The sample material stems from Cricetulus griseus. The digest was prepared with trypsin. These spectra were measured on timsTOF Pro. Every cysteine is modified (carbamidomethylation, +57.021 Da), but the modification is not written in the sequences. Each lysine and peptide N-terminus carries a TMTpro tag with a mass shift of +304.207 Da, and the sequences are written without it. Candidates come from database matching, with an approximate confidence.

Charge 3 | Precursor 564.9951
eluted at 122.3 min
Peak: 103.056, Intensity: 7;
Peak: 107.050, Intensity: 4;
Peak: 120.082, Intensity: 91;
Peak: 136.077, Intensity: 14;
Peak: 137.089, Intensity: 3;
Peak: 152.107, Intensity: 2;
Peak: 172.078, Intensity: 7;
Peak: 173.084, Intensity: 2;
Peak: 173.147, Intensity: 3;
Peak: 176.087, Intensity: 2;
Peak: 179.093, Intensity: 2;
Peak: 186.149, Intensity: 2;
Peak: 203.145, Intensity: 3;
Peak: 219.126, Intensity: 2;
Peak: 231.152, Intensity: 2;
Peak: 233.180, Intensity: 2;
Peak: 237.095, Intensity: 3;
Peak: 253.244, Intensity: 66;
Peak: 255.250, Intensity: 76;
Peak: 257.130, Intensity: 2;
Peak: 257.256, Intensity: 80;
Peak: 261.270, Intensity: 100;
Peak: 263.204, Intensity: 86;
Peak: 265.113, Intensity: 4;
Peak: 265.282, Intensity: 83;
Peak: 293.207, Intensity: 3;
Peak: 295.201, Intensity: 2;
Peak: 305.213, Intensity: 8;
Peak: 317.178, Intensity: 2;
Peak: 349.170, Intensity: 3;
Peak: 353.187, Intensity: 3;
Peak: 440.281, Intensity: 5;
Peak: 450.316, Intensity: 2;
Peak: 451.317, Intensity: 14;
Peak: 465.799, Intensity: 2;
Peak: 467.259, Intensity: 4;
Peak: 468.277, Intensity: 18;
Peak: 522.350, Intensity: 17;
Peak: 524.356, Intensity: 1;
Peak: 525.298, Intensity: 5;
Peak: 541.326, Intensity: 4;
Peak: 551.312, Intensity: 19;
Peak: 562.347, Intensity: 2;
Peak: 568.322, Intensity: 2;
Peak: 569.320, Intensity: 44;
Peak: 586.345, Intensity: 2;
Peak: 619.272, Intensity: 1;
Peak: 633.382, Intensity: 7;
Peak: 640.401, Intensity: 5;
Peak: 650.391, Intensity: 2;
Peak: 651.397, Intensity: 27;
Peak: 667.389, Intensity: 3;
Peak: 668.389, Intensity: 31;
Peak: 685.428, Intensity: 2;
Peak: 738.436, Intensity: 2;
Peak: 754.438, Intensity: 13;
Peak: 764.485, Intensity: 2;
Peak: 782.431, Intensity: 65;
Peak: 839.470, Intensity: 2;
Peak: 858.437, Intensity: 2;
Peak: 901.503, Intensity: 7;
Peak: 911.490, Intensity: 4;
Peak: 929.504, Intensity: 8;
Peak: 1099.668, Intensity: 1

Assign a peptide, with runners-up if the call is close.
YTVNFLEAK
Confidence in the match: very strong

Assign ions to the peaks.
451.317 → y1
522.350 → y2
651.397 → y3
764.485 → y4
468.277 → b1
569.320 → b2
668.389 → b3
782.431 → b4
929.504 → b5
633.382 → y3-H2O
551.312 → b2-H2O
650.391 → b3-H2O
911.490 → b5-H2O
440.281 → a1
541.326 → a2
640.401 → a3
754.438 → a4
901.503 → a5
120.082 → Imm-F
136.077 → Imm-Y
305.213 → whole tag